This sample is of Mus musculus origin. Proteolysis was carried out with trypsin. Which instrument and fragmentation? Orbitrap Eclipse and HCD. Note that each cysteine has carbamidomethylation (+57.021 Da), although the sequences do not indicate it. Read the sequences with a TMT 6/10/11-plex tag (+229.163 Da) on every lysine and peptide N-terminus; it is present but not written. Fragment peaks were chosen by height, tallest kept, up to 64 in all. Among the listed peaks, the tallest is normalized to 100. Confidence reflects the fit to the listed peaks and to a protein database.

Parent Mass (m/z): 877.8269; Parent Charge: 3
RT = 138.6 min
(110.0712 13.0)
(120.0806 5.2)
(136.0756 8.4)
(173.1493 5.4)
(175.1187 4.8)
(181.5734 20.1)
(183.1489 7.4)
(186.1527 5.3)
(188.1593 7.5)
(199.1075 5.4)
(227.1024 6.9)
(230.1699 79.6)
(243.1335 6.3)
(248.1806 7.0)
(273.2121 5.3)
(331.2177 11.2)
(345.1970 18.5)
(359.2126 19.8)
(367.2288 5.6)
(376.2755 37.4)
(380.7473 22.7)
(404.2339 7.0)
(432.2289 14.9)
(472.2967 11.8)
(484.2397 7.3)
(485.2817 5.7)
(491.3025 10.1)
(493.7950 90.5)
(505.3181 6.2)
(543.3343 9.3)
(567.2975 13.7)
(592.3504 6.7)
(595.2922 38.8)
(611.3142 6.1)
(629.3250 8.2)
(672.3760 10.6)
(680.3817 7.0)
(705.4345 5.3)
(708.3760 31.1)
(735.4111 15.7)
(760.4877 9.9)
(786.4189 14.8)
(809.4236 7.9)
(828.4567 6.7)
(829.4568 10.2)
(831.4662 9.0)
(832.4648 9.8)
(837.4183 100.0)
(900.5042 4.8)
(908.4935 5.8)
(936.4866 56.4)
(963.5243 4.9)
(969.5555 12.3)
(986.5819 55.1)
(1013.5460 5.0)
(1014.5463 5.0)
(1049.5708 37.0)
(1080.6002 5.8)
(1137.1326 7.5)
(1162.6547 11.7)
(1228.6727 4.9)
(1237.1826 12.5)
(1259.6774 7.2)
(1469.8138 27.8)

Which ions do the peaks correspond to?
  376.28 y1
  491.30 y2
  760.49 y4
  380.75 y4^2
  986.58 y6
  493.80 y6^2
  1259.68 y9
  1469.81 y11
  735.41 y11^2
  345.20 b1
  432.23 b2
  595.29 b3
  708.38 b4
  837.42 b5
  936.49 b6
  1049.57 b7
  1162.65 b8
  969.56 y6-NH3
  485.28 y6-NH3^2
  404.23 a2
  567.30 a3
  680.38 a4
  809.42 a5
  908.49 a6
  199.11 internal PE-CO
  227.10 internal PE
  243.13 internal IE
  484.24 internal PLGTD
  611.31 internal PELRD
  136.08 Imm-Y
  230.17 whole tag

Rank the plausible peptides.
DSYIEVLLPLGTDPELRDK
Estimated probability: 99%

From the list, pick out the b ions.
b1, b2, b3, b4, b5, b6, b7 and b8.

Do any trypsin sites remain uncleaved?
No cut occurred after R17, so the count is 1.